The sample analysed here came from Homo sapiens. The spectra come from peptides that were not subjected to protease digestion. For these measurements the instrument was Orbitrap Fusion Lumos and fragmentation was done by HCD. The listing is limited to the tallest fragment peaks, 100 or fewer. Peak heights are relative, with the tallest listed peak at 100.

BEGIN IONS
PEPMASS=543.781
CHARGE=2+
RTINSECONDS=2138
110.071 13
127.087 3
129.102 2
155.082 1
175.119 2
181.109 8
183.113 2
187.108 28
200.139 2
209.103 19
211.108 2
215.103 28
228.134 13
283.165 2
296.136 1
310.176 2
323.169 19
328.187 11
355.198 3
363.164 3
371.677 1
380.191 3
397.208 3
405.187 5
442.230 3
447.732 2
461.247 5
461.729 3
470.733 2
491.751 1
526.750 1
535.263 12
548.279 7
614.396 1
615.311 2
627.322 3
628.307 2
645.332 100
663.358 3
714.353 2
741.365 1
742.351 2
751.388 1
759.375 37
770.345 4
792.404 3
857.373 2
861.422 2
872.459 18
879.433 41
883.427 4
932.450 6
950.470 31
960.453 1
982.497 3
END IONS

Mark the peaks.
- 175.119: y1
- 461.247: y4
- 548.279: y5
- 645.332: y6
- 323.169: y6 2+
- 759.375: y7
- 380.191: y7 2+
- 872.459: y8
- 215.103: b2
- 328.187: b3
- 442.230: b4
- 627.322: y6-H2O
- 628.307: y6-NH3
- 741.365: y7-H2O
- 742.351: y7-NH3
- 371.677: y7-NH3 2+
- 310.176: b3-H2O
- 187.108: a2
- 535.263: prec-NH3 2+
- 200.139: internal LN-CO
- 228.134: internal LN

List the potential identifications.
DVLNPSGTQR, probability 99%
Likely co-fragmented peptide: HASENNRIF, 2+, precursor 544.27. Ions: b2 209.103, b3 296.136, y5 663.358, y6 792.404, y7 879.433, y8 950.470